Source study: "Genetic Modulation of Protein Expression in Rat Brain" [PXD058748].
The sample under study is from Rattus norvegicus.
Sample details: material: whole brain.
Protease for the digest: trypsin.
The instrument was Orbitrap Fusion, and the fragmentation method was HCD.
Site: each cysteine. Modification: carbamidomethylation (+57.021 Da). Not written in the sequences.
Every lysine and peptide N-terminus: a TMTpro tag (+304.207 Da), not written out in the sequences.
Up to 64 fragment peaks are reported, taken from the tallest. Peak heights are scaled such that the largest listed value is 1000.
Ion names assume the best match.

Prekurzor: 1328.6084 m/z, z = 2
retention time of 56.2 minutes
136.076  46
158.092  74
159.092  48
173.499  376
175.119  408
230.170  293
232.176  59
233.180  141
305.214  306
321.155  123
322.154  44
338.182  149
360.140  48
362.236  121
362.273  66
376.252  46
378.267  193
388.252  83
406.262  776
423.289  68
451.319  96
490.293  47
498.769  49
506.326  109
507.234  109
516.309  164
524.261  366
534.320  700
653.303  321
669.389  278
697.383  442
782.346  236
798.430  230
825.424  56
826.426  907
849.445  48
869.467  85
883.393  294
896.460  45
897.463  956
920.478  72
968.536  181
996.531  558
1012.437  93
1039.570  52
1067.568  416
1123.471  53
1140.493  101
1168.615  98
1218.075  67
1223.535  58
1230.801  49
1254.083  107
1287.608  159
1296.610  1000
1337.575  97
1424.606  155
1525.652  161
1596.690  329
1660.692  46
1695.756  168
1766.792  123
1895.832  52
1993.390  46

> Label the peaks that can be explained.
136.076,immonium Y
158.092,y1-NH3
159.092,immonium W
175.119,y1
305.214,intact tag
321.155,y2-NH3
338.182,y2
360.140,int(ETE)
378.267,a1
406.262,b1
506.326,a2
507.234,y3-NH3
516.309,b2-H2O
524.261,y3
534.320,b2
653.303,y4
669.389,a3
697.383,b3
782.346,y5
798.430,a4
826.426,b4
869.467,a5
883.393,y6
897.463,b5
968.536,a6
996.531,b6
1012.437,y7
1039.570,a7
1067.568,b7
1123.471,y8-NH3
1140.493,y8
1168.615,b8
1223.535,y9-CH4SO
1296.610,prec-CH4SO^2
1337.575,y10-CH4SO
1424.606,y11-CH4SO
1525.652,y12-CH4SO
1596.690,y13-CH4SO
1660.692,y13
1695.756,y14-CH4SO
1766.792,y15-CH4SO
1895.832,y16-CH4SO

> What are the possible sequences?
* TQYEAVATSNM(ox)QETEEWYR: 99%

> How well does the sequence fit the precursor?
Theory gives m/z 1328.6115; the error is then -2.3 ppm.

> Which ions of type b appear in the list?
b1, b2, b3, b4, b5, b6, b7 and b8.

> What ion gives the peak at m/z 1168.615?
Peak m/z 1168.615 -> b8: the first 8 residues (TQYEAVAT), charge 1+.